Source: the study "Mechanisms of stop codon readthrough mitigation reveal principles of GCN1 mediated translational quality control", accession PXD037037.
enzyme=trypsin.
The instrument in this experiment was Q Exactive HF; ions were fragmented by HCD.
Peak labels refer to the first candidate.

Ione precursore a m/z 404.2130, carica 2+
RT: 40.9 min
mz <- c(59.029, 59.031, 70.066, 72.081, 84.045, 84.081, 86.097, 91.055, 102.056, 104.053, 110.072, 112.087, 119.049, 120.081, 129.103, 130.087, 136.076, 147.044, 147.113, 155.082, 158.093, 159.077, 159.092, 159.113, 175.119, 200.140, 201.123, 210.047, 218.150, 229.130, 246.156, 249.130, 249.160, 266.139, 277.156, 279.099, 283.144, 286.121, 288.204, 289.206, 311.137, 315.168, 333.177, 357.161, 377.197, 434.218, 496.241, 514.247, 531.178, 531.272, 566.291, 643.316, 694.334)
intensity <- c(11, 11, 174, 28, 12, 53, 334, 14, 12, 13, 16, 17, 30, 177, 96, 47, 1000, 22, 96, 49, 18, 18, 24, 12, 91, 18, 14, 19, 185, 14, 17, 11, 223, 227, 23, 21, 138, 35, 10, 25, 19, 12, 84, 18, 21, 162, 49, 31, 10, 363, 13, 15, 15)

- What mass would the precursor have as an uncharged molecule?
  806.411 Da, calculated as (m/z − 1.00728) × 2.

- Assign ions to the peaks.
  {"175.119": "y1 +R", "246.156": "y2 +A", "377.197": "y3 +M", "434.218": "y4 +G", "531.272": "y5 +P", "266.139": "y5^2", "694.334": "y6 +Y", "277.156": "b2 +IY", "158.093": "y1-17", "229.130": "y2-17", "514.247": "y5-17", "249.160": "a2", "155.082": "internal PG", "286.121": "internal PGM", "357.161": "internal PGMA", "70.066": "Imm-P", "86.097": "Imm-L/I", "104.053": "Imm-M", "112.087": "Imm-R-17", "136.076": "Imm-Y"}

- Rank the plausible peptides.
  {"IYPGMAR": 0.99}